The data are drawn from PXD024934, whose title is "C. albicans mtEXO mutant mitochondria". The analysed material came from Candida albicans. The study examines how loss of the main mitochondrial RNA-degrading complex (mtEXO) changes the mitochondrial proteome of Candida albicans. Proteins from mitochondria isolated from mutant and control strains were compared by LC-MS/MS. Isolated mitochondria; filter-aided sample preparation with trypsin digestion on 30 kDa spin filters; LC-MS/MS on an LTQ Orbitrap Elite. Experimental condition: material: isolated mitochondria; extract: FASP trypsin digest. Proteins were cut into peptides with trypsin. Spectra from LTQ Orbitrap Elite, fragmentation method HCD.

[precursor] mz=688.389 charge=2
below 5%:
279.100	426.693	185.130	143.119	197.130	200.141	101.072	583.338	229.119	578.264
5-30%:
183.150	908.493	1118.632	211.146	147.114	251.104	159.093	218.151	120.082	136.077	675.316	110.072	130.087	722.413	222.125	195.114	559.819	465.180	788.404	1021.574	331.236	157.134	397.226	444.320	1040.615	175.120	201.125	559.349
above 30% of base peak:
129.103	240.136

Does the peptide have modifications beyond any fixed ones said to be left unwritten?
Modifications to report: none.

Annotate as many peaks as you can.
y1-H2O at 129.103; y1-NH3 at 130.087; imm(Y) at 136.077; y1 at 147.114; imm(W) at 159.093; y2-H2O at 200.141; y2-NH3 at 201.125; y2 at 218.151; b2-H2O at 240.136; y3 at 331.236; PLW internal at 397.226; y4 at 444.320; WYD internal at 465.180; y5 at 559.349; y9++ at 559.819; LWYD internal at 578.264; PLWYD internal at 675.316; y6 at 722.413; PLWYDI internal at 788.404; y7 at 908.493; y8 at 1021.574; y9 at 1118.632

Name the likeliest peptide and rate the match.
EKPLWYDIIAK
Confidence: very strong
Competing matches: -